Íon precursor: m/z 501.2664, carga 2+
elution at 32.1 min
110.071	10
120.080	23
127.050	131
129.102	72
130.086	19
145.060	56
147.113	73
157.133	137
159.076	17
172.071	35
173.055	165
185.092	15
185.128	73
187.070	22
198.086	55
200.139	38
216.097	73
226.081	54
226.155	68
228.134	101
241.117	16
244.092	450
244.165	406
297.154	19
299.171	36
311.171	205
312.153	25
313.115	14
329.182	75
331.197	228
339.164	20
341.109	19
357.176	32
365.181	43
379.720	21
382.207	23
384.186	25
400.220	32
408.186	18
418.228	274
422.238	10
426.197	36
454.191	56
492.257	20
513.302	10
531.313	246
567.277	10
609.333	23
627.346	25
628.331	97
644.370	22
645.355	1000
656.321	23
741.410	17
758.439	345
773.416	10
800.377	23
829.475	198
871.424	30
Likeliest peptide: GDALNLSSPK, 99%
Elemental formula: C42H72N12O16 | Share of listed intensity explained: 85%
Fragment assignments: y1-H2O (129.102); y1-NH3 (130.086); a2 (145.060); y1 (147.113); int AL-CO (157.133); int DA-CO (159.076); b2 (173.055); int SP (185.092); int AL (185.128); int DA (187.070); int LN-CO (200.139); a3 (216.097); b3-H2O (226.081); y2-H2O (226.155); int LN (228.134); b3 (244.092); y2 (244.165); int ALN (299.171); a4 (329.182); y3 (331.197); b4-H2O (339.164); b4 (357.176); y7 2+ (379.720); y4-H2O (400.220); y4 (418.228); b5-NH3 (454.191); precursor-H2O 2+ (492.257); y5-H2O (513.302); y5 (531.313); b6-NH3 (567.277); y6-H2O (627.346); y6-NH3 (628.331); y6 (645.355); y7-NH3 (741.410); y7 (758.439); y8 (829.475)

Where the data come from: The specimen is from Homo sapiens. Enzyme used for proteolysis: trypsin. Note that fragmentation was by HCD.